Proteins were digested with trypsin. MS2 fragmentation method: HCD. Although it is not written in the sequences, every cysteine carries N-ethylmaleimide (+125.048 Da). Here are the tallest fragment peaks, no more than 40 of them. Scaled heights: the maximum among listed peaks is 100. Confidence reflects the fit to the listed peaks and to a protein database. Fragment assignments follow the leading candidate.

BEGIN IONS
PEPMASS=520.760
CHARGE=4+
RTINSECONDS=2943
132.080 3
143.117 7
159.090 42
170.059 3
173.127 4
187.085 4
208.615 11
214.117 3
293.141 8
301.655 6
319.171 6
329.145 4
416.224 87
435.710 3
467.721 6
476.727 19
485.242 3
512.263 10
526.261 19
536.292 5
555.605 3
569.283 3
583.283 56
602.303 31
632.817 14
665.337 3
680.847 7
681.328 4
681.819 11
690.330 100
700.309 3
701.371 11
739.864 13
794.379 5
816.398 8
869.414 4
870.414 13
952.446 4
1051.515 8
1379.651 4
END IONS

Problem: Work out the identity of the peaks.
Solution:
319.17 y3
416.22 y4
208.62 y4++
602.30 y5
301.66 y5++
701.37 y6
816.40 y7
536.29 b4
665.34 b5
794.38 b6
952.45 b8
476.73 b8++
1051.52 b9
526.26 b9++
583.28 b10++
632.82 b11++
1379.65 b12
690.33 b12++
739.86 b13++
555.61 b14+++
293.14 y5-NH3++
467.72 b8-H2O++
681.33 b12-H2O++
681.82 b12-NH3++
214.12 int. VN
329.15 int. NVD
159.09 imm W

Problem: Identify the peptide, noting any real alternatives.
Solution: RELHEETGVNVDVWPSGR, 0.99

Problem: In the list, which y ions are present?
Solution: y3, y4, y5, y6 and y7.

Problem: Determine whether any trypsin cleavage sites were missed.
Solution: 1 altogether: after R1.